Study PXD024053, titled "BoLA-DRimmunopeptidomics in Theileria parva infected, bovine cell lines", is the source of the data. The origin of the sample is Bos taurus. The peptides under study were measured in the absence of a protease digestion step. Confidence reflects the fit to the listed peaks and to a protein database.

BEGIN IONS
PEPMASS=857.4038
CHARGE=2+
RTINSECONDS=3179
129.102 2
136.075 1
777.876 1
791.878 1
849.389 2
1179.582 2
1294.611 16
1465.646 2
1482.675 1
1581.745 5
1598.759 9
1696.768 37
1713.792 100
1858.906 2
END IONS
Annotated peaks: b9+ 1179.582 | b10+ 1294.611 | b12-NH3+ 1465.646 | b12+ 1482.675 | b13+ 1581.745 | y13+ 1598.759 | precursor+ 1713.792
Putative IDs: {"DRQIFRFSEDGMVN": "probable, 90%"}
Modifications: none; Molecular formula: C73H112N22O24S; Explained intensity: 75%; Backbone bonds with an ion: 5 of 13; Protein match: Teneurin-3 (TENM3, A0A3Q1LVP8); Protein positions: 2008-2021; Taxon: Bos taurus